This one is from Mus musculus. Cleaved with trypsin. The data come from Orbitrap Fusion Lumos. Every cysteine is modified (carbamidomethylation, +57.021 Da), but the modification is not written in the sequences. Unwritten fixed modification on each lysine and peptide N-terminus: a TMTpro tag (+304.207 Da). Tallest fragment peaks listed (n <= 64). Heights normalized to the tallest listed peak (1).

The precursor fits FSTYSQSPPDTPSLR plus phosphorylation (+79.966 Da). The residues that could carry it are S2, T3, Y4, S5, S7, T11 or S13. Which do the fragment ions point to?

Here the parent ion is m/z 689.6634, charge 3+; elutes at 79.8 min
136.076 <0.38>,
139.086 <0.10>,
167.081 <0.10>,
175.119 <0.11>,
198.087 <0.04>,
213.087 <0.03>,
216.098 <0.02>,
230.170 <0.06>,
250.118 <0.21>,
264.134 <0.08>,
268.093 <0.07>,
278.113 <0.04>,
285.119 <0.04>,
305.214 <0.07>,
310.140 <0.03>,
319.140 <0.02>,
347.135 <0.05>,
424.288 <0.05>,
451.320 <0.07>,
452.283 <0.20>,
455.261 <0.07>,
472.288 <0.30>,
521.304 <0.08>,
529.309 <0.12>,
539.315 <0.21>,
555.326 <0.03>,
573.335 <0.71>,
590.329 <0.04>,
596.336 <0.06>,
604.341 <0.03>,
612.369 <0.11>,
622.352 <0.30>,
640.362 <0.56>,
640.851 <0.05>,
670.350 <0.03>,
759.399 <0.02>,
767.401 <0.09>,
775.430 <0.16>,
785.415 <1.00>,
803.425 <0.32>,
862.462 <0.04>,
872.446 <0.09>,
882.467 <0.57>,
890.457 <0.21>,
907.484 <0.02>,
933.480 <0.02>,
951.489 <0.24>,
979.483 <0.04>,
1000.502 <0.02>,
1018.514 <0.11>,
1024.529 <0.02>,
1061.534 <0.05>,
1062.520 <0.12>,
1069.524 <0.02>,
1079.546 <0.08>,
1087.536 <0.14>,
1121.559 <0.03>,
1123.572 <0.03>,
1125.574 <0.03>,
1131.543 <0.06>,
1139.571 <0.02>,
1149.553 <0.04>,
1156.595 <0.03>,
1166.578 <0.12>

The modification resides on S7; written in full, FSTYSQS[Phospho]PPDTPSLR. Agreement with b(5) at 890.457 and b(6) at 1018.514 is found for S7 but not for S5. b(4) at 803.425, b(5) at 890.457 and b(6) at 1018.514: consistent with S7, not with Y4. Judged by b(3) at 640.362, b(4) at 803.425 and b(5) at 890.457, the fit is to S7 and not to T3.

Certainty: confident, 99%
Annotation:
- imm. Y, 136.08
- y(1), 175.12
- int. SQ-H2O, 198.09
- int. PD, 213.09
- int. SQ, 216.10
- intact tag, 305.21
- int. PPD, 310.14
- a(1), 424.29
- b(1), 452.28
- y(4)-NH3, 455.26
- y(4), 472.29
- b(2)-H2O, 521.30
- b(2), 539.32
- y(5)-H2O, 555.33
- y(5), 573.34
- a(3), 612.37
- b(3)-H2O, 622.35
- b(3), 640.36
- y(6)-H2O, 670.35
- y(7)-H2O, 767.40
- a(4), 775.43
- y(7), 785.42
- b(4), 803.43
- a(5), 862.46
- b(5)-H2O, 872.45
- y(8), 882.47
- b(5), 890.46
- y(9)-H3PO4, 951.49
- b(6)-H2O, 1000.50
- b(6), 1018.51
- y(10)-H3PO4, 1079.55
- b(7)-H3PO4, 1087.54
- y(11)-H3PO4, 1166.58